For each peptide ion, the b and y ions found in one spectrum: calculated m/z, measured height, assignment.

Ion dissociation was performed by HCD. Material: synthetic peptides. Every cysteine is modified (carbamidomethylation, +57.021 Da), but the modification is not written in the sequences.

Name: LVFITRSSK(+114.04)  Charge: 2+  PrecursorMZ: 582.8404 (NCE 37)
213.160 240 b2
261.156 70 y1
348.188 20 y2
360.228 40 b3
435.220 20 y3
591.321 50 y4
692.369 400 y5
730.461 10 b6
805.453 320 y6
952.521 999 y7
1051.589 80 y8

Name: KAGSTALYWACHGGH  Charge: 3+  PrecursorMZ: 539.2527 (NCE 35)
156.077 849 y1
200.139 60 b2
204.093 60 y4^2+
213.098 160 y2
257.161 30 b3
270.120 519 y3
284.108 150 y5^2+
319.627 110 y6^2+
344.193 30 b4
407.179 659 y4
412.666 230 y7^2+
445.241 60 b5
489.756 10 b9^2+
494.198 120 y8^2+
516.278 470 b6
550.740 40 y9^2+
567.209 519 y5
586.259 20 y10^2+
629.362 649 b7
636.783 20 y11^2+
638.246 999 y6
708.809 30 y13^2+
744.328 30 y14^2+
792.425 420 b8
824.326 709 y7
978.504 40 b9
987.389 310 y8
1049.542 30 b10
1100.473 80 y9
1171.510 30 y10
1209.572 10 b11

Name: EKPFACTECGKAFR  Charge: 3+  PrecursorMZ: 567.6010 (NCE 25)
258.145 10 b2
369.689 10 y6^2+
393.224 10 y3
482.216 150 b8^2+
564.750 30 y9^2+
578.341 10 y5
600.268 80 y10^2+
673.803 60 y11^2+
722.329 999 y12^2+
738.372 10 y6

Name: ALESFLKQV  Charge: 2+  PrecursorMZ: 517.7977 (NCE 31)
118.086 160 y1
185.128 999 b2
246.145 270 y2
314.171 130 b3
317.700 30 y5^2+
374.240 659 y3
487.324 260 y4
548.271 60 b5
634.392 150 y5
661.356 30 b6
721.424 460 y6
789.451 50 b7
850.467 480 y7
917.509 130 b8